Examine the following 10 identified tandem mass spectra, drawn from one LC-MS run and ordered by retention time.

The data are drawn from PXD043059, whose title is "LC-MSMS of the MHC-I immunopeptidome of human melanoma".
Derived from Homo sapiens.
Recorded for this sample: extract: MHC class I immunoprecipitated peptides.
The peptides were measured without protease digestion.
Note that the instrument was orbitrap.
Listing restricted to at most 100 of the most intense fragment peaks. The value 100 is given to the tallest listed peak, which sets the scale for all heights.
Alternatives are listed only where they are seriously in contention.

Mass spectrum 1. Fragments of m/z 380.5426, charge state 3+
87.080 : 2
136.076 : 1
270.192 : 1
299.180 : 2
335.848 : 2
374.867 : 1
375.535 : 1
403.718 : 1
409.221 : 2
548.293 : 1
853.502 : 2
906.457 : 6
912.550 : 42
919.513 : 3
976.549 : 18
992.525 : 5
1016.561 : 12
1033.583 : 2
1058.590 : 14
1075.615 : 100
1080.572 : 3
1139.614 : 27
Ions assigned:
136.076 → immonium Y
270.192 → b2
374.867 → prec-NH3 3+
409.221 → y3
548.293 → y4-NH3
919.513 → y8-CH4SO
1139.614 → prec
Best candidate: RLM(ox)SARARY (prob. 90%)
PTMs: oxidation on M3
Theoretical neutral mass: 1138.6029 Da
Share of listed intensity explained: 15%
Precursor neutral mass: 1138.606 Da

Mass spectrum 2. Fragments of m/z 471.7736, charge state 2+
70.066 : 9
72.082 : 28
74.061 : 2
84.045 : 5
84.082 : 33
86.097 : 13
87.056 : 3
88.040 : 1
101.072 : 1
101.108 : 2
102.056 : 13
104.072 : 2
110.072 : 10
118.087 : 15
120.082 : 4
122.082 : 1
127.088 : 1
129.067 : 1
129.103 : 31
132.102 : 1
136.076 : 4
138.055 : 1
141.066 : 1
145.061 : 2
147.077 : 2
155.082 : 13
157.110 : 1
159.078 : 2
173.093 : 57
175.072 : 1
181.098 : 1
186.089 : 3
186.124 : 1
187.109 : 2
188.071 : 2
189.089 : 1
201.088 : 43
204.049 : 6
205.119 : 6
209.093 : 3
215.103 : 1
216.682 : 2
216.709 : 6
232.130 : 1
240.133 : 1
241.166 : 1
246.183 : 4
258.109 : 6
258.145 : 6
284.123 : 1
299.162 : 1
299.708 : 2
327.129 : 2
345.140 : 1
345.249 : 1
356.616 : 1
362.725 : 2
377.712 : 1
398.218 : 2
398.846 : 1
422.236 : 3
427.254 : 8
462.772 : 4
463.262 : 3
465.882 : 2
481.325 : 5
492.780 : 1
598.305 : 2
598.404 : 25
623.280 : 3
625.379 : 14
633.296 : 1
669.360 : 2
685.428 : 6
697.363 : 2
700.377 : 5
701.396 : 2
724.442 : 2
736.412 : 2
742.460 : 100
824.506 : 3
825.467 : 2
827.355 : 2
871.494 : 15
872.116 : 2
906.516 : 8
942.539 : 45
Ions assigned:
70.066 → immonium P
72.082 → immonium V
84.045 → immonium E-H2O
84.082 → immonium K-NH3
101.108 → immonium K
102.056 → immonium E
118.087 → y1
145.061 → internal GS
173.093 → a2
201.088 → b2
246.183 → y2
258.109 → b3
299.708 → y5 2+
327.129 → b4-H2O
345.140 → b4
345.249 → y3
362.725 → y7-H2O 2+
398.218 → internal GSPR
427.254 → y8-H2O 2+
462.772 → prec-H2O 2+
463.262 → prec-NH3 2+
481.325 → internal PRVK
598.305 → b6
598.404 → y5
685.428 → y6
697.363 → b7
724.442 → y7-H2O
742.460 → y7
825.467 → b8
871.494 → y8
942.539 → prec
Best candidate: AEGSPRVKV (prob. 99%)
PTMs: none
Theoretical neutral mass: 941.5294 Da
Share of listed intensity explained: 69%
Precursor neutral mass: 941.533 Da

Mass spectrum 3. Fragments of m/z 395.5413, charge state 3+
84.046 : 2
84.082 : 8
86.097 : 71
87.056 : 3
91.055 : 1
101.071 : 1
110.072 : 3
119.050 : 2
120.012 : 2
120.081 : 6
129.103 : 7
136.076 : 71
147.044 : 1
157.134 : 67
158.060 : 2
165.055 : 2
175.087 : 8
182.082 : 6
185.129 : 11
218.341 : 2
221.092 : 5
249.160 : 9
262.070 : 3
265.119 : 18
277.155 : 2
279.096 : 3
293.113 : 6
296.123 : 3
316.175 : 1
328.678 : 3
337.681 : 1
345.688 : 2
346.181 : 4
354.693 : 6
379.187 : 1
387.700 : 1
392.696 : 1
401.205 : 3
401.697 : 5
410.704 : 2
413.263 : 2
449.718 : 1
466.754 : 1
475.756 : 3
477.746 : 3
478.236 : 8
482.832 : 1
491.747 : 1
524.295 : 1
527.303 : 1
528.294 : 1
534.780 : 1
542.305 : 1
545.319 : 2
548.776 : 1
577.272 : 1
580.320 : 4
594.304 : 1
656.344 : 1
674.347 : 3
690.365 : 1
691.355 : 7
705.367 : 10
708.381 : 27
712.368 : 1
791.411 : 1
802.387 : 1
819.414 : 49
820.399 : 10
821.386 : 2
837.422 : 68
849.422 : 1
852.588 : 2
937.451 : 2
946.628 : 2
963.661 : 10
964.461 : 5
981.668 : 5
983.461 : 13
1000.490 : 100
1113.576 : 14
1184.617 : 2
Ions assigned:
84.046 → immonium E-H2O
84.082 → immonium K-NH3
86.097 → immonium L/I
87.056 → immonium N
101.071 → immonium Q
136.076 → immonium Y
157.134 → a2
182.082 → y1
185.129 → b2
249.160 → internal LY-CO
265.119 → internal YE-CO
277.155 → internal LY
279.096 → y2-NH3
293.113 → internal YE
296.123 → y2
346.181 → y5-NH3 2+
354.693 → y5 2+
410.704 → y6-NH3 2+
413.263 → internal QRK
491.747 → y7-H2O 2+
527.303 → internal QRKN
542.305 → internal EQRK
548.776 → y8-NH3 2+
577.272 → internal YEQR
580.320 → y4
691.355 → y5-NH3
708.381 → y5
819.414 → y6-H2O
820.399 → y6-NH3
837.422 → y6
983.461 → y7-NH3
1000.490 → y7
1113.576 → y8
Best candidate: ALYEQRKNY (prob. 99%)
PTMs: none
Theoretical neutral mass: 1183.5986 Da
Share of listed intensity explained: 81%
Precursor neutral mass: 1183.602 Da

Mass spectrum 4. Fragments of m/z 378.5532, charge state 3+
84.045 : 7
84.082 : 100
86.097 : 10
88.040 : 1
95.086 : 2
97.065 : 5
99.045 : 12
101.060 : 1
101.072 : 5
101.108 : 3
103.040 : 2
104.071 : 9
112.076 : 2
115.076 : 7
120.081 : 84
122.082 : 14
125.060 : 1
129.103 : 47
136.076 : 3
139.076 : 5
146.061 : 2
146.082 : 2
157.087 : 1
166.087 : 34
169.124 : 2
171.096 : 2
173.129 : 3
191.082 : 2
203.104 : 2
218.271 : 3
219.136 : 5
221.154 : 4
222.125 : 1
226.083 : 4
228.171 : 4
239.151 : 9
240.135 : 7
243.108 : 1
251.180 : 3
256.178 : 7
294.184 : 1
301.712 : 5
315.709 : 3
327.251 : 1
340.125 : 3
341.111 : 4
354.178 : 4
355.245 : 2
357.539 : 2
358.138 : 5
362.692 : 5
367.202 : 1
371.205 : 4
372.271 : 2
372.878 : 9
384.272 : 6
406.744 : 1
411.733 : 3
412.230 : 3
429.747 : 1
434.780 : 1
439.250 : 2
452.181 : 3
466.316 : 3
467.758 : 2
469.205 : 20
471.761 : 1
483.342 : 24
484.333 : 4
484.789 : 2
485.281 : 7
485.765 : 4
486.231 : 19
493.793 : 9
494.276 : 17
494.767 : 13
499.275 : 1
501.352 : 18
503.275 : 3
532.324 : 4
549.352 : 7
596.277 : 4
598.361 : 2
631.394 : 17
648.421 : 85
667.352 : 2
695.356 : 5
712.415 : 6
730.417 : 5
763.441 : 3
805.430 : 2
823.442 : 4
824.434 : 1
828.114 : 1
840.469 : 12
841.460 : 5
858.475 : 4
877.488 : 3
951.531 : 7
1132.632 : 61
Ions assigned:
84.045 → immonium Q-NH3
84.082 → immonium K-NH3
88.040 → immonium D
101.072 → immonium Q
101.108 → a1
120.081 → immonium F
166.087 → y1
228.171 → internal VK
239.151 → b2-H2O
240.135 → b2-NH3
243.108 → internal QN
256.178 → internal VR
294.184 → y2
354.178 → b3-NH3
355.245 → internal VRV
358.138 → internal QND
362.692 → b6-NH3 2+
371.205 → b3
372.878 → prec-NH3 3+
384.272 → internal RVK
411.733 → b7-H2O 2+
412.230 → b7-NH3 2+
439.250 → y7 2+
469.205 → b4-NH3
483.342 → internal VRVK
484.789 → b8 2+
486.231 → b4
494.276 → y8-H2O 2+
494.767 → y8-NH3 2+
503.275 → y8 2+
532.324 → y4-NH3
549.352 → y4
631.394 → y5-NH3
648.421 → y5
763.441 → y6
823.442 → b7-NH3
840.469 → b7
877.488 → y7
951.531 → b8-NH3
Best candidate: KQNDVRVKF (prob. 99%)
PTMs: none
Theoretical neutral mass: 1132.6353 Da
Share of listed intensity explained: 62%
Precursor neutral mass: 1132.638 Da

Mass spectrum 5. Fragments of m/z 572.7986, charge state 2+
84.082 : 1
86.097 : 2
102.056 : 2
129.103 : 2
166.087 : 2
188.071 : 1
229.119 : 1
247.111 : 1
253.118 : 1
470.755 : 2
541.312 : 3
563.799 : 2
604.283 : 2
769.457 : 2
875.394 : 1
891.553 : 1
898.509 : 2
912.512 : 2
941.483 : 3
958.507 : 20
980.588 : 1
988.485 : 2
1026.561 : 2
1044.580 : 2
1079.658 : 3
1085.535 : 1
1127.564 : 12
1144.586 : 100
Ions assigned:
86.097 → immonium L/I
102.056 → immonium E
470.755 → b8 2+
541.312 → b5
563.799 → prec-H2O 2+
604.283 → y4
875.394 → y7
988.485 → y8
1144.586 → prec
Best candidate: RLVGDRNEW (prob. 90%)
PTMs: none
Theoretical neutral mass: 1143.5785 Da
Share of listed intensity explained: 65%
Precursor neutral mass: 1143.583 Da

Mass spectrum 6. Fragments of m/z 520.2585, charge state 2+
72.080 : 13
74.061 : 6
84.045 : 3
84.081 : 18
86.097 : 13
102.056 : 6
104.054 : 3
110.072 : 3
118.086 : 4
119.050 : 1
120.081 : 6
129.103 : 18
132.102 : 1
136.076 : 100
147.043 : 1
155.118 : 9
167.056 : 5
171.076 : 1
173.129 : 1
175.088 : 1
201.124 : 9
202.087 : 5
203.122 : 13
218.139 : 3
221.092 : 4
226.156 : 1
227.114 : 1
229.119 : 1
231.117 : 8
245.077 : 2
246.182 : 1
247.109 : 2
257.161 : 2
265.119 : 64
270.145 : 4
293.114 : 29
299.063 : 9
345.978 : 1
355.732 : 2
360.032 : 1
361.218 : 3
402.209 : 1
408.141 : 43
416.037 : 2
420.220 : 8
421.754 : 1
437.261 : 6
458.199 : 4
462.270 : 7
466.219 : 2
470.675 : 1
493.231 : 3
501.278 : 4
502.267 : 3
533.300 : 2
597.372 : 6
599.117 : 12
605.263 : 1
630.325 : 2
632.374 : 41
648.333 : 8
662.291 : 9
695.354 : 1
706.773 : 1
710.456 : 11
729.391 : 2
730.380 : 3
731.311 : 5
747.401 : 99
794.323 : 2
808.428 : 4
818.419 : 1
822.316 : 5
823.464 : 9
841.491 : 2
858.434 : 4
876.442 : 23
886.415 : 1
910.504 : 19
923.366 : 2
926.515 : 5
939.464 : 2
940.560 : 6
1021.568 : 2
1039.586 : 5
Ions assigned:
72.080 → immonium V
74.061 → immonium T
84.045 → immonium E-H2O
86.097 → immonium L/I
102.056 → immonium E
118.086 → y1
136.076 → immonium Y
201.124 → internal DI-CO
229.119 → internal DI
245.077 → internal ED
257.161 → y2-NH3
265.119 → a2
293.114 → b2
361.218 → y3
402.209 → internal GTSR
408.141 → b3
462.270 → y4
501.278 → y5-H2O
502.267 → y5-NH3
632.374 → y6
729.391 → y7-H2O
730.380 → y7-NH3
747.401 → y7
858.434 → y8-H2O
876.442 → y8
Best candidate: YEDIGTSRV (prob. 99%)
PTMs: none
Theoretical neutral mass: 1038.4982 Da
Share of listed intensity explained: 64%
Precursor neutral mass: 1038.502 Da

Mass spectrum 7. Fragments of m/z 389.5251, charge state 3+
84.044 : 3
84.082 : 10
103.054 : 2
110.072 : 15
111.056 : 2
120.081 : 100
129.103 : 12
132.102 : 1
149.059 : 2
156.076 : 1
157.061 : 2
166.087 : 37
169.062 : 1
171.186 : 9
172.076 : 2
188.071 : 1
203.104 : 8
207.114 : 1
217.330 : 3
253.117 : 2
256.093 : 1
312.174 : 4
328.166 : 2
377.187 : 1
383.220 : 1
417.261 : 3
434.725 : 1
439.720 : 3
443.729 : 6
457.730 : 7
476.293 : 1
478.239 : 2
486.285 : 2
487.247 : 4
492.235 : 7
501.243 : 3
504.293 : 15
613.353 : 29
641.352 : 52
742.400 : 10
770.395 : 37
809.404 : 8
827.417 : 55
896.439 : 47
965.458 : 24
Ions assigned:
84.044 → immonium E-H2O
110.072 → immonium H
120.081 → immonium F
166.087 → y1
253.117 → y2
312.174 → b5-H2O 2+
377.187 → b6-NH3 2+
417.261 → b3
457.730 → b8 2+
486.285 → b4-H2O
492.235 → b9-H2O 2+
501.243 → b9 2+
504.293 → b4
613.353 → a5
641.352 → b5
742.400 → a6
770.395 → b6
809.404 → b7-H2O
827.417 → b7
896.439 → b8-H2O
Best candidate: RLFSHEGSSF (prob. 99%)
PTMs: none
Theoretical neutral mass: 1165.5516 Da
Share of listed intensity explained: 81%
Precursor neutral mass: 1165.553 Da

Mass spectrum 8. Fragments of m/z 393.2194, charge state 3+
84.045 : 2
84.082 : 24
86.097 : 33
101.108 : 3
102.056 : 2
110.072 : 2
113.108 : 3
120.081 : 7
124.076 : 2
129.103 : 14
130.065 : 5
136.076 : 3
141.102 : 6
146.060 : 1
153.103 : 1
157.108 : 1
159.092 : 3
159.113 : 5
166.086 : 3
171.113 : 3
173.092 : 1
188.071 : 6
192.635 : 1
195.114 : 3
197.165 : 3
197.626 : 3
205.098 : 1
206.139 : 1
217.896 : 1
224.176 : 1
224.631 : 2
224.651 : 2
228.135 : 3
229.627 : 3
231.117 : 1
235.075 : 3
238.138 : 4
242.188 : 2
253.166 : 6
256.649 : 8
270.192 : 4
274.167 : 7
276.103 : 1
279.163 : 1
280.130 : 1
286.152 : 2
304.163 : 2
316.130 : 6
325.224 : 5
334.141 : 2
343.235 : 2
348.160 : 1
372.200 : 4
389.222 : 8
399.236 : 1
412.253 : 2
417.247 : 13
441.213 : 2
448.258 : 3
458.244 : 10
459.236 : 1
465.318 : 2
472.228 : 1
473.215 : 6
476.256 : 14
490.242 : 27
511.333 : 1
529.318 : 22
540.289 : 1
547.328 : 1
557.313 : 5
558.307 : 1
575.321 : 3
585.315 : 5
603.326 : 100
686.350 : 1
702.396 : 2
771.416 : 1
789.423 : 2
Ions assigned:
84.045 → immonium E-H2O
84.082 → immonium K-NH3
86.097 → immonium L/I
101.108 → a1
102.056 → immonium E
159.092 → immonium W
195.114 → b3 2+
205.098 → y1
224.176 → b2-H2O
229.627 → b4-H2O 2+
235.075 → internal M(ox)S
242.188 → b2
270.192 → internal IR
279.163 → b5-H2O 2+
286.152 → internal RE
316.130 → y2-H2O
325.224 → b3-CH4SO
334.141 → y2
348.160 → internal IM(ox)S
372.200 → b3-NH3
389.222 → b3
399.236 → internal IRE
412.253 → b4-CH4SO
448.258 → a4
458.244 → b4-H2O
472.228 → y3-H2O
473.215 → y3-NH3
476.256 → b4
490.242 → y3
547.328 → a5
557.313 → b5-H2O
575.321 → b5
585.315 → y4-H2O
603.326 → y4
702.396 → y5
771.416 → y6-H2O
789.423 → y6
Best candidate: KIM(ox)SVIREW (prob. 99%)
PTMs: oxidation on M3
Theoretical neutral mass: 1176.6325 Da
Share of listed intensity explained: 65%
Precursor neutral mass: 1176.636 Da

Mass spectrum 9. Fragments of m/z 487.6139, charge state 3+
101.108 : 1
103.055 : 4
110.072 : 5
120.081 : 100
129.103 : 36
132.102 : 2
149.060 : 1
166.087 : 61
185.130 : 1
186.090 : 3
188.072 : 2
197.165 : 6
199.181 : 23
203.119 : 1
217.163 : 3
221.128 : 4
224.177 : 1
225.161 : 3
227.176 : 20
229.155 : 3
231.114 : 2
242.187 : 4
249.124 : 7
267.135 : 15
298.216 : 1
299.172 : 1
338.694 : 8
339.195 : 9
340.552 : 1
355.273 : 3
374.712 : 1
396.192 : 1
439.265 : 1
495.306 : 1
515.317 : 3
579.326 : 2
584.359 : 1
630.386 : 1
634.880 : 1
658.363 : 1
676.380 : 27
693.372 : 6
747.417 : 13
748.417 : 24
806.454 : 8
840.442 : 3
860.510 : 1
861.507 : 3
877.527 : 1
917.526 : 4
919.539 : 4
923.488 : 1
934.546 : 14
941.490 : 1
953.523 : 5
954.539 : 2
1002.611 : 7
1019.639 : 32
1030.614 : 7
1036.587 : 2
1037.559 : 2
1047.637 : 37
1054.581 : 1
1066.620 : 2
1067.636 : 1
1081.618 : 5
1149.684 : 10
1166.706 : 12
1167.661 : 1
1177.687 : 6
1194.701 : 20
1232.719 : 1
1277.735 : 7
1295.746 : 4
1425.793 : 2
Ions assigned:
101.108 → a1
110.072 → immonium H
120.081 → immonium F
166.087 → y1
199.181 → internal LL-CO
224.177 → b2-H2O
225.161 → b2-NH3
227.176 → internal LL
242.187 → b2
249.124 → y2-H2O
267.135 → y2
299.172 → internal QGI
355.273 → b3
396.192 → y3-H2O
439.265 → b7 2+
515.317 → b9-H2O 2+
658.363 → y11-NH3 2+
860.510 → b7-NH3
877.527 → b7
917.526 → b8-NH3
934.546 → b8
1019.639 → a9
1030.614 → b9-NH3
1047.637 → b9
1166.706 → a10
1177.687 → b10-NH3
1194.701 → b10
1277.735 → b11-H2O
1295.746 → b11
Best candidate: KLLKEHQGIFTF (prob. 99%)
PTMs: none
Theoretical neutral mass: 1459.8187 Da
Share of listed intensity explained: 64%
Precursor neutral mass: 1459.820 Da

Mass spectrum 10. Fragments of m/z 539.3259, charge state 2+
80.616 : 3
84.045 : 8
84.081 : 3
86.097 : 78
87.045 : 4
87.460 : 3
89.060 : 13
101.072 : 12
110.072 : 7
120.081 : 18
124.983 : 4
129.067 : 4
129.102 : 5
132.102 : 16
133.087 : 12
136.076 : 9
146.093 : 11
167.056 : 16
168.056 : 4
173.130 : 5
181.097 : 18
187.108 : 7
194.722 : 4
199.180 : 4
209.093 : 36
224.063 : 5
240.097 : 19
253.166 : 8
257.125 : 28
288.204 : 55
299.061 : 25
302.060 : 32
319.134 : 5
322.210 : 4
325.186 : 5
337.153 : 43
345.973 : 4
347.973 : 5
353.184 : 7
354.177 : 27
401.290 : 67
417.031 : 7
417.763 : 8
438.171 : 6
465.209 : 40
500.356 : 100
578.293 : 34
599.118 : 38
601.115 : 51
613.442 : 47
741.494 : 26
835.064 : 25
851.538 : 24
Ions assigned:
84.045 → a1
86.097 → immonium L/I
101.072 → immonium Q
132.102 → y1
181.097 → a2
209.093 → b2
257.125 → internal QQ
288.204 → y2
337.153 → b3
354.177 → internal PQQ
401.290 → y3
465.209 → b4
500.356 → y4
578.293 → b5
613.442 → y5
741.494 → y6
Best candidate: (pyro)-QPQQLVLRL (prob. 99%)
PTMs: cyclisation to pyroglutamate on the N-terminus
Theoretical neutral mass: 1076.6342 Da
Share of listed intensity explained: 61%
Precursor neutral mass: 1076.637 Da